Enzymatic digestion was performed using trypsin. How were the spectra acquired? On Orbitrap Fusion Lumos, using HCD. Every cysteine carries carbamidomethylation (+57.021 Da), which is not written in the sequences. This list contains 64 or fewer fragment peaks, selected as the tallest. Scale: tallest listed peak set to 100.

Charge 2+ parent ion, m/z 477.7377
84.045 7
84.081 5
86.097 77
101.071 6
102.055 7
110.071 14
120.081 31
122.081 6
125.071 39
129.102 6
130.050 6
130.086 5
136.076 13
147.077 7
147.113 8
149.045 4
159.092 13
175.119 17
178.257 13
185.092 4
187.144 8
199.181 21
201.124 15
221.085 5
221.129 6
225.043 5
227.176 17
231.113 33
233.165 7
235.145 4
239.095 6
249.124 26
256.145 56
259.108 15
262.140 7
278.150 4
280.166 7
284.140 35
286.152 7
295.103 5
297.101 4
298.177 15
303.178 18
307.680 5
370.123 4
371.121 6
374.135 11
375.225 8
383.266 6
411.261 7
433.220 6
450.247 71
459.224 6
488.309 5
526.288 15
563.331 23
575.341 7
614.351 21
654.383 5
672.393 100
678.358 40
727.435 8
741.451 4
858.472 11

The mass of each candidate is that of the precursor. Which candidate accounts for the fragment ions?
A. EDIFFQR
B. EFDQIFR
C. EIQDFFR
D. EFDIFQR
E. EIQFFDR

It is D, EFDIFQR. b and y ions with a match: 3 for A, 3 for B, 1 for C, 5 for D and 1 for E.

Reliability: very high
Assignments:
84.045 imm(E-H2O)
86.097 imm(L/I)
101.071 imm(Q)
102.055 a1
120.081 imm(F)
175.119 y1
249.124 a2
259.108 b2-H2O
286.152 y2-NH3
303.178 y2
374.135 b3-H2O
433.220 y3-NH3
450.247 y3
563.331 y4
678.358 y5